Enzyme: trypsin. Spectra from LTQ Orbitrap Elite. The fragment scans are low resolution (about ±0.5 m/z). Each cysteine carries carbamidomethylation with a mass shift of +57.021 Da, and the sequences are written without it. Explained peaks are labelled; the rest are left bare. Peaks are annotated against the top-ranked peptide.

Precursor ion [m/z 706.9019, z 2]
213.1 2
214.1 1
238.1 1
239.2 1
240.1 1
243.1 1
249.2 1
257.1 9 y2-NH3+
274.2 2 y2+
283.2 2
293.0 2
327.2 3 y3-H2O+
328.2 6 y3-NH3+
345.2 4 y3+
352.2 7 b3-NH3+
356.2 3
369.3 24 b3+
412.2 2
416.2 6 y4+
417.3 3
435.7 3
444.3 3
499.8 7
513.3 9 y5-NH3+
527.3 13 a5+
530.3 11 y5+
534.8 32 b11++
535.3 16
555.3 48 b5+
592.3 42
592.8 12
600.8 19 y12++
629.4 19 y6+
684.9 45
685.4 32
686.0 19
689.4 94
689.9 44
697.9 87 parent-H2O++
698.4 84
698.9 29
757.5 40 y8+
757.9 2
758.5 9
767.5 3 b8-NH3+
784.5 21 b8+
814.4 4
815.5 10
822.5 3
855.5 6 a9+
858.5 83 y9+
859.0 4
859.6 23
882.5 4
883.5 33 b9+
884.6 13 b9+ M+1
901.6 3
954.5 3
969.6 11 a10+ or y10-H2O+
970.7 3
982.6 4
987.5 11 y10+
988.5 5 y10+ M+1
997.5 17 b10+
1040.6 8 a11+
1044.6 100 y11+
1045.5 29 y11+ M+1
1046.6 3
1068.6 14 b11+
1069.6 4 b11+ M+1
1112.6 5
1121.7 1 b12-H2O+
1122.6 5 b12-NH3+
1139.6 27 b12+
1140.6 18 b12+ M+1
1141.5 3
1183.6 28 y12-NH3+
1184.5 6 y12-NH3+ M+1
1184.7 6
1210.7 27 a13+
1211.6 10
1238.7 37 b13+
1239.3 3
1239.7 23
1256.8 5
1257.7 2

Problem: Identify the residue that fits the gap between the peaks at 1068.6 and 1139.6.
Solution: With a residue mass of 71.0, alanine (A) matches the gap of 71.0.

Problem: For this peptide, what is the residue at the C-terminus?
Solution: The residue is arginine (R).

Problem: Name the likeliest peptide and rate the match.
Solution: LVRGETGAVNAAVR 99%